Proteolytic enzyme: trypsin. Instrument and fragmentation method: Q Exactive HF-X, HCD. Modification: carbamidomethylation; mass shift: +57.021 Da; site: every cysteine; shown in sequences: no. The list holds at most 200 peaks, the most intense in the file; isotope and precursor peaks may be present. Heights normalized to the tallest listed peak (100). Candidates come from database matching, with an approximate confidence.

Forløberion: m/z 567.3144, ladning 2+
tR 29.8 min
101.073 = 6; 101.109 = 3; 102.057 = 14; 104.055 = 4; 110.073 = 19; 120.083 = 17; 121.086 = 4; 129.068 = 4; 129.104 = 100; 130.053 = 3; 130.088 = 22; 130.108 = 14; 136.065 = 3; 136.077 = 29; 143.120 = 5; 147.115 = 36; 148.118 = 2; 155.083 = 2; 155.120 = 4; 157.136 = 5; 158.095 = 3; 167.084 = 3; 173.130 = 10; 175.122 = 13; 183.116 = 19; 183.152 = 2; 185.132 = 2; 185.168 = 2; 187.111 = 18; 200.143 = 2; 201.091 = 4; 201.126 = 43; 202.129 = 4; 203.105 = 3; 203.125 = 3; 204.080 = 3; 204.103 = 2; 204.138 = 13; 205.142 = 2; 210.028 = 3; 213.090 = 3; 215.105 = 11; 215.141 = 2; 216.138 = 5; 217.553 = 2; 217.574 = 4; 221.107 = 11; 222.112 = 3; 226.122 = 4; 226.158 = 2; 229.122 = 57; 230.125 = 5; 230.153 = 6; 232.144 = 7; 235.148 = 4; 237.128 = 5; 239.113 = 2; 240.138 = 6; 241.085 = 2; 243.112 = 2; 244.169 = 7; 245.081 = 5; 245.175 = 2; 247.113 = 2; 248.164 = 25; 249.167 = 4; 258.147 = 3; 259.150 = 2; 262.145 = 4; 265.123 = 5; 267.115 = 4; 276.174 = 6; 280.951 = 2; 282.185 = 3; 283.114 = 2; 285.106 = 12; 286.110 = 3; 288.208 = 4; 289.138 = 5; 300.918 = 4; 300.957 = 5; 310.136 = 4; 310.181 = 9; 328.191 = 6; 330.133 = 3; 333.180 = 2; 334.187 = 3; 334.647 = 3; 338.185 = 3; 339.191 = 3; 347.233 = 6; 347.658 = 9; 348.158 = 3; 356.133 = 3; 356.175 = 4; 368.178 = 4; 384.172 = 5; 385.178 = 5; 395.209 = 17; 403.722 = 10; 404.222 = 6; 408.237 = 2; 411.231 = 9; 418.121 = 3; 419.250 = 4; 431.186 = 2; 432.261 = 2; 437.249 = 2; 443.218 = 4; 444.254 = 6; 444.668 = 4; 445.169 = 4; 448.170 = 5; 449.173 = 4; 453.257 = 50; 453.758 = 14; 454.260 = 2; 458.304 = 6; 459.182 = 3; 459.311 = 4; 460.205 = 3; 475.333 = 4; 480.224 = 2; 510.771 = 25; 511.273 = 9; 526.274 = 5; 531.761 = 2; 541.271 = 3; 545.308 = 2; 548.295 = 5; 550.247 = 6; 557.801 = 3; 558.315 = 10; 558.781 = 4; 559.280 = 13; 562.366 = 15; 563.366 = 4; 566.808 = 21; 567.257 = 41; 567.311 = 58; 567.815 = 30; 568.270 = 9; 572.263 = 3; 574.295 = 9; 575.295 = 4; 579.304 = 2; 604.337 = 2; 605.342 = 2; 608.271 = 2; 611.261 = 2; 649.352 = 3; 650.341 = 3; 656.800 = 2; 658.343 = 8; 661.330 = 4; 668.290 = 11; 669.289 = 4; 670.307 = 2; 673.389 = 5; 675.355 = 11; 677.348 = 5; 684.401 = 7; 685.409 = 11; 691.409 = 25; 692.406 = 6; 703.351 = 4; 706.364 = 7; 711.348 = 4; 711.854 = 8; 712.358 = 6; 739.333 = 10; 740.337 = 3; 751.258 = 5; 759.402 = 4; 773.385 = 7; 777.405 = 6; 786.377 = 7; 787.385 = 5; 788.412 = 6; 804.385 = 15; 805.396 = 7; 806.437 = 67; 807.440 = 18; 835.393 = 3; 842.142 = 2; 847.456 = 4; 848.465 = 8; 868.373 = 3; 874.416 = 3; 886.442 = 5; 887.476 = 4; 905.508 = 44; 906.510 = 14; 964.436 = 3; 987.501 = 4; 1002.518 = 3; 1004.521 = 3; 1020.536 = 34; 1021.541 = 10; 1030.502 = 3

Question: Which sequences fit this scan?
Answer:
  LDVDESKVTK, 99%

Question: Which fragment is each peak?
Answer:
- 147.12: y1
- 248.16: y2
- 347.23: y3
- 475.33: y4
- 562.37: y5
- 691.41: y6
- 806.44: y7
- 403.72: y7²⁺
- 905.51: y8
- 453.26: y8²⁺
- 1020.54: y9
- 510.77: y9²⁺
- 229.12: b2
- 328.19: b3
- 443.22: b4
- 572.26: b5
- 129.10: y1-H2O
- 130.09: y1-NH3
- 230.15: y2-H2O
- 458.30: y4-NH3
- 395.21: y7-NH3²⁺
- 444.25: y8-H2O²⁺
- 1002.52: y9-H2O
- 310.18: b3-H2O
- 201.13: a2
- 567.31: prec²⁺
- 187.11: internal-DV-CO
- 215.11: internal-DV
- 216.14: internal-SK
- 245.08: internal-DE
- 330.13: internal-DVD
- 431.19: internal-VDES
- 459.18: internal-DVDE
- 101.11: imm K
- 102.06: imm E
- 130.11: y1-H2O+i
- 148.12: y1+i
- 202.13: a2+i
- 230.13: b2+i
- 249.17: y2+i
- 453.76: y8²⁺+i
- 454.26: y8²⁺+2i
- 459.31: y4-NH3+i
- 511.27: y9²⁺+i
- 563.37: y5+i
- 567.82: prec²⁺+i
- 807.44: y7+i
- 906.51: y8+i
- 1021.54: y9+i
Apparently also in the isolation window: FKTVEKEDDSLAEGK (3+), giving y2 204.14, b2 276.17, y3 333.18, y4 404.22, y6 604.34, b5 605.34